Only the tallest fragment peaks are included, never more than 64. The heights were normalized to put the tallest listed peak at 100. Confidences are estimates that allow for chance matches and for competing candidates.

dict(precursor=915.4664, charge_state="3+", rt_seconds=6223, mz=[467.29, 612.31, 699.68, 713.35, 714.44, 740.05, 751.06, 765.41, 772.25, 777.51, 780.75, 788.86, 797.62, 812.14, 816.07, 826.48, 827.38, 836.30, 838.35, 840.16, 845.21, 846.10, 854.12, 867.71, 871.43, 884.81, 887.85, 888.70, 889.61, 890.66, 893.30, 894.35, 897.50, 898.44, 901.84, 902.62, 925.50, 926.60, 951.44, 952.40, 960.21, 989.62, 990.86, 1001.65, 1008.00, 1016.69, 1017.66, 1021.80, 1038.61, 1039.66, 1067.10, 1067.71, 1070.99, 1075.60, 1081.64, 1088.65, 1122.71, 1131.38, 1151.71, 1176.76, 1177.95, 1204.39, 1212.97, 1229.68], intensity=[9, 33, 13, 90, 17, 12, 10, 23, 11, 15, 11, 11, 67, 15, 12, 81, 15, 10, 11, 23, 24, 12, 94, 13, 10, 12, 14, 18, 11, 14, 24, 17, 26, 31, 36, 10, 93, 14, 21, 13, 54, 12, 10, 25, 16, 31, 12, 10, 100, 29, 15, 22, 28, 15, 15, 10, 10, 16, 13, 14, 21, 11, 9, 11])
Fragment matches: y4 612.31, y5 713.35, y5+i 714.44, b13^2 740.05, b14^2 797.62, y13^2 812.14, y6 826.48, y6+i 827.38, b15^2 854.12, y7 925.50, y7+i 926.60, b17^2 960.21, b18^2 1016.69, y8 1038.61, y8+i 1039.66, b19^2 1067.10, b10 1122.71, y9 1151.71, b21^2 1204.39
First choice: AELYQPAHLVQNNDIIVITC[Carbamidomethyl]NYR
Confidence: confident, 99%
Molecular formula: C121H190N34O37S | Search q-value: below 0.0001 | Source protein: Carboxylic ester hydrolase (NWMN_2350, A0A0H3KAD5) | Neutral mass: 2743.377 Da | Order taken from the database: A1-V10, Q11-N13, C20-N21, Y22-R23

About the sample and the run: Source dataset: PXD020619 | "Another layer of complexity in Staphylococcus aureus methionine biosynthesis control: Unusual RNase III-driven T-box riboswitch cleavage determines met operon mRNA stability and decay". Species sampled: Staphylococcus aureus subsp. aureus str. Newman. Cleavage enzyme: trypsin. The fragmentation method was CID. MS2 resolution: low (0.5 m/z tolerance).